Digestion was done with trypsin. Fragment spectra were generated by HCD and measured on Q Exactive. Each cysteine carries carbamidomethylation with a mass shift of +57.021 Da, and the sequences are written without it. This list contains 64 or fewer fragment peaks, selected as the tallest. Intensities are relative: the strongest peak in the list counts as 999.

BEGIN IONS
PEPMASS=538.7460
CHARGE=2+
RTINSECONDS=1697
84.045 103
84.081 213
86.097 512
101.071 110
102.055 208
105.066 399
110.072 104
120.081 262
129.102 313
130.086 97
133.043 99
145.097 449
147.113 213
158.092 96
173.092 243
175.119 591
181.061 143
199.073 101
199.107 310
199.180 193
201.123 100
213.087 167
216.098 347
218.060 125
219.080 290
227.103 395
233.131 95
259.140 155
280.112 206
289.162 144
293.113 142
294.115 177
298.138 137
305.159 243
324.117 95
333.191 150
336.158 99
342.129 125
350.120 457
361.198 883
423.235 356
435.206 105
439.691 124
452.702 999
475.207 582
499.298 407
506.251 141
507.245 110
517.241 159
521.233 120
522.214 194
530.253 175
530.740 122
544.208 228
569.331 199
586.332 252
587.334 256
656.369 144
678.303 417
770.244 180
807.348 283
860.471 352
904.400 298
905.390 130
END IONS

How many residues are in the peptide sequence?
The peptide is 9 residues long.

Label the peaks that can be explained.
175.119 is y1 | 361.198 is y2 | 678.303 is y5 | 807.348 is y6 | 904.400 is y7 | 452.702 is y7^2 | 173.092 is b2 | 158.092 is y1-NH3 | 145.097 is a2 | 298.138 is int(APE) | 544.208 is int(PEAMD) | 84.045 is imm E-H2O | 102.055 is imm E

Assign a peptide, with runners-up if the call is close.
TAPEAMDWR
Probability correct: 99%
Also possible: nothing close

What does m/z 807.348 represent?
You are looking at y6 at m/z 807.348, which corresponds to the last 6 residues (EAMDWR), charge 1+.

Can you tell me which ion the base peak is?
The m/z 452.702 peak is y7^2, meaning the last 7 residues (PEAMDWR), charge 2+.

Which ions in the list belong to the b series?
b2.